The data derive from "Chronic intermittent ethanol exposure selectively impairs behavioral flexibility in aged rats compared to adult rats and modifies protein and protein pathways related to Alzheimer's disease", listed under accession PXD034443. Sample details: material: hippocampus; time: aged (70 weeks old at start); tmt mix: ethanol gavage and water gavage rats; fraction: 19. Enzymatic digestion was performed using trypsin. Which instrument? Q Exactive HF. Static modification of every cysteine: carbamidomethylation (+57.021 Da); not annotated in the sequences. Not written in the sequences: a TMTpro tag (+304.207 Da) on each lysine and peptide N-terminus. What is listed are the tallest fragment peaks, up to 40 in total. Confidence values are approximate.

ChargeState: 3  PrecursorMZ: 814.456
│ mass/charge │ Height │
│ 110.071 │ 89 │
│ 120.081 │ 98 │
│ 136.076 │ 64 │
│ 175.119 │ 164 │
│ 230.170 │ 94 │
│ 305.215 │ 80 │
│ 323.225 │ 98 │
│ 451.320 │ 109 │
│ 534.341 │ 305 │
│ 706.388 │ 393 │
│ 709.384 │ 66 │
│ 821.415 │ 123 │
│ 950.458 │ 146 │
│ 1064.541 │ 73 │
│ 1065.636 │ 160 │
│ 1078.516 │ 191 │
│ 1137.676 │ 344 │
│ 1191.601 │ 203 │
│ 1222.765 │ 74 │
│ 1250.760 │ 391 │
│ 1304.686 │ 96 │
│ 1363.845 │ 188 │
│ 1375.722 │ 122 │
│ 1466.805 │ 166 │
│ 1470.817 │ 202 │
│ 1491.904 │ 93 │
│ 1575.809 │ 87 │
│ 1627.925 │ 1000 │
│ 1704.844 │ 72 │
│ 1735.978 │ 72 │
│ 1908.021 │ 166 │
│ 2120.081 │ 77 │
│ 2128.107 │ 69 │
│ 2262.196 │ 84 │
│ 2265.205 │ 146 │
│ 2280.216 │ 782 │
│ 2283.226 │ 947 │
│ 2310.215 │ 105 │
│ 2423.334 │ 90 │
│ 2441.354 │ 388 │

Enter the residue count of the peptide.
Number of residues: 16.

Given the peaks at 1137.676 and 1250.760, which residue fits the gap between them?
The step is 113.084; leucine or isoleucine (L/I) has residue mass 113.084 and matches it.

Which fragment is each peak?
120.081 -> F immonium, 175.119 -> y1, 305.215 -> tag ion, 534.341 -> y4, 706.388 -> y6, 821.415 -> y7, 950.458 -> y8, 1078.516 -> y9, 1137.676 -> b5, 1191.601 -> y10, 1222.765 -> a6, 1250.760 -> b6, 1304.686 -> y11, 1363.845 -> b7, 1375.722 -> y12, 1491.904 -> b8, 1575.809 -> y14, 1704.844 -> y15, 1735.978 -> b10, 1908.021 -> b12, 2441.354 -> precursor

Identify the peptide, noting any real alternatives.
KEAEALLQEDGDFLVR
ID confidence: 99%

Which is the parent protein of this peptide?
SHC-transforming protein 3 (Shc3, O70143), residues 507 to 522.

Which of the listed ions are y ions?
y1, y4, y6, y7, y8, y9, y10, y11, y12, y14 and y15.

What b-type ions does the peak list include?
b5, b6, b7, b8, b10 and b12.

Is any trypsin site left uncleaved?
Missed cleavage count: 1; located after K1.